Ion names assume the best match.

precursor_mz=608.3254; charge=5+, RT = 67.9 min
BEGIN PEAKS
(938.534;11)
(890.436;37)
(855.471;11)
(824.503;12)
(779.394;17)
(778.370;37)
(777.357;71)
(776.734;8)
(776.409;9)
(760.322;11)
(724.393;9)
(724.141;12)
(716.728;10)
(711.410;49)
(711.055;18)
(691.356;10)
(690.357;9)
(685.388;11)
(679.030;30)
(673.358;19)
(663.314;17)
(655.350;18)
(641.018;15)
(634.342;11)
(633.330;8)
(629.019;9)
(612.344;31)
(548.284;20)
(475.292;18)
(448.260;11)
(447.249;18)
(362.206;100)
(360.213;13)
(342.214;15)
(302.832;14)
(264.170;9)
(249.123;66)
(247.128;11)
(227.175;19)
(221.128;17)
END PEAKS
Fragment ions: 362.21 y3 +SQK | 548.28 y4 +W | 663.31 y5 +D | 777.36 y6 +N | 890.44 y7 +L | 776.41 y19(3+) | 612.34 b6 | 711.41 b7 +V | 824.50 b8 +I | 938.53 b9 +N | 685.39 b12(2+) +FQR | 855.47 b15(2+) +PKD | 641.02 b17(3+) +PN | 679.03 b18(3+) +N | 716.73 b19(3+) +L | 760.32 y6-NH3 | 227.18 LL internal
Candidate: VDRLAGVINFQRPKDPNNLLNDWSQK, 0.99
Chemical formula: C134H213N41O40; Theoretical neutral mass: 3036.5894 Da; Precursor error: +0.4 ppm; Share of listed intensity explained: 55%; Backbone bonds with an ion: 13 of 25; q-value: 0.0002; Source protein: 26S proteasome non-ATPase regulatory subunit 12 (Psmd12, Q9D8W5); Residues whose order the peaks leave open: V1-G6, F10-R12, P13-D15, P16-N17, S24-K26

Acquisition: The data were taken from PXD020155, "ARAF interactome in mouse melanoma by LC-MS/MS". Taxon: Mus musculus. Conditions of this sample: strain: NRAS-mutated mouse melanoma cells; material: cultured melanoma cells; medium: HAM F-12 with 10% fetal bovine serum; extract: anti-ARAF immunoprecipitation, on-bead tryptic digest. Digest: trypsin. Instrument = Q Exactive HF-X; fragmentation = HCD.